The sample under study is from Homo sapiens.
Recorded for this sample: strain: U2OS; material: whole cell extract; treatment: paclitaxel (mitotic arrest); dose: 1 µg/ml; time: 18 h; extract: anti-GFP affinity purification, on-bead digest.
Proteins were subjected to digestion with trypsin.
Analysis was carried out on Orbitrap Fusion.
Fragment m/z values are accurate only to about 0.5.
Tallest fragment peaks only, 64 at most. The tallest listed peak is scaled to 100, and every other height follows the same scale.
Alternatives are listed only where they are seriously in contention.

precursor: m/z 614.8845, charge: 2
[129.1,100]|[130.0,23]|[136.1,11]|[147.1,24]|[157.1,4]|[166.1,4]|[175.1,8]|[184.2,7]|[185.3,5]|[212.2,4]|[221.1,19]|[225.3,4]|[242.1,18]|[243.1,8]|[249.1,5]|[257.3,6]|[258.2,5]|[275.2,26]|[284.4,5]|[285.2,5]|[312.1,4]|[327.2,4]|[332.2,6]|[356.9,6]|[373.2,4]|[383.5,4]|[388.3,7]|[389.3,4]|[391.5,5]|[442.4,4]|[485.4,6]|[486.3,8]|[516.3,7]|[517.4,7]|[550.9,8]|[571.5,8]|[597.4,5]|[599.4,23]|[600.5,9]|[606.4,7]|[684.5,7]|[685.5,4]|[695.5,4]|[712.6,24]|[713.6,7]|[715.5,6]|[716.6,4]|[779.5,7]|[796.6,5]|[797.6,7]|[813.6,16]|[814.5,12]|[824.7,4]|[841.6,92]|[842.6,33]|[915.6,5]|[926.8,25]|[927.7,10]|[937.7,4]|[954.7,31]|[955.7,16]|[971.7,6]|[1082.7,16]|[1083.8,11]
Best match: KTKLQLELQK [very high]
Modified residues: none
Calculated mass: 1227.7551 Da
Mass error: -0.5 ppm
Bonds covered: 6 of 9
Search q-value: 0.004
Precursor neutral mass: 1227.754 Da
Ions assigned:
m/z 129.1: y1-H2O
m/z 147.1: y1
m/z 212.2: b2-H2O
m/z 257.3: y2-H2O
m/z 275.2: y2
m/z 388.3: y3
m/z 517.4: y4
m/z 550.9: y9(2+)
m/z 571.5: a5
m/z 599.4: b5
m/z 600.5: b5 isotope
m/z 684.5: a6
m/z 695.5: b6-NH3
m/z 712.6: b6
m/z 713.6: b6 isotope
m/z 813.6: a7
m/z 841.6: b7
m/z 842.6: b7 isotope
m/z 937.7: b8-NH3
m/z 954.7: b8
m/z 955.7: b8 isotope
m/z 1082.7: b9
m/z 1083.8: b9 isotope